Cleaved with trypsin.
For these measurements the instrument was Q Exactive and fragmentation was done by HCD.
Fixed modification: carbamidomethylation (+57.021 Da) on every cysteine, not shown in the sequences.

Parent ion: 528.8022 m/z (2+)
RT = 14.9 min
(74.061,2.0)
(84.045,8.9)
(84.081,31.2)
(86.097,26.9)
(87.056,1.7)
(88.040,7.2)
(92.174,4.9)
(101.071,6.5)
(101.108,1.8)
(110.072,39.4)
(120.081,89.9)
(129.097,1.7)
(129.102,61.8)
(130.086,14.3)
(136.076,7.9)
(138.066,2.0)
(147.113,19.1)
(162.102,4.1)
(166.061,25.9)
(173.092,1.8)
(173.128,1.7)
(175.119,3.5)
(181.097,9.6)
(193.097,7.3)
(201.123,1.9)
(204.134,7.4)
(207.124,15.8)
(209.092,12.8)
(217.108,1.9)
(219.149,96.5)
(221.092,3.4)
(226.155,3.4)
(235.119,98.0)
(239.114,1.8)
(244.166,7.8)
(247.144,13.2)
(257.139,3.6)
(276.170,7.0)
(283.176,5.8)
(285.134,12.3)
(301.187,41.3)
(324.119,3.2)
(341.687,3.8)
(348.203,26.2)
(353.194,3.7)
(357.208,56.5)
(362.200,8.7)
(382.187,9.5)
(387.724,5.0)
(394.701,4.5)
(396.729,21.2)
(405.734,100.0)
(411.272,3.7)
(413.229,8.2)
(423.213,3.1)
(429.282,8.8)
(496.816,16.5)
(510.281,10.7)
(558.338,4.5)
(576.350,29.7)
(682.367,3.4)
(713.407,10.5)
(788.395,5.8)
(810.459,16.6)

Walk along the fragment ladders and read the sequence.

The precursor, m/z 528.8022 with charge state 2+, has neutral mass 1055.590 Da.

Series: y; read from: C-terminus; start: water plus a proton (19.018):
y1 147.113: +128.095 = K
y2 204.134: +57.021 = G
y3 301.187: +97.053 = P
y4 429.282: +128.095 = K
y5 576.350: +147.068 = F
y6 713.407: +137.057 = H
y7 810.459: +97.052 = P
Between the last y ion and the whole peptide (MH+): 246.14 = a gap that may be F + V (this step gives no order)

What the steps support is (246.14 Da)PHFKPGK; they leave the rest open.

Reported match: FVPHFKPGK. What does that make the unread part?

Gap 246.14 -> FV (246.137)
Total: 1055.592 Da calculated, 1055.590 Da from the precursor.

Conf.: 99%
Identified fragments:
m/z 147.113: y1
m/z 204.134: y2
m/z 301.187: y3
m/z 429.282: y4
m/z 576.350: y5
m/z 713.407: y6
m/z 357.208: y6++
m/z 810.459: y7
m/z 405.734: y7++
m/z 247.144: b2
m/z 129.102: y1-H2O
m/z 130.086: y1-NH3
m/z 283.176: y3-H2O
m/z 411.272: y4-H2O
m/z 219.149: a2
m/z 207.124: internal PH-CO
m/z 226.155: internal KP
m/z 235.119: internal PH
m/z 257.139: internal HF-CO
m/z 276.170: internal FK
m/z 285.134: internal HF
m/z 382.187: internal PHF
m/z 413.229: internal HFK
m/z 510.281: internal PHFK
m/z 84.081: imm K-NH3
m/z 101.108: imm K
m/z 110.072: imm H
m/z 120.081: imm F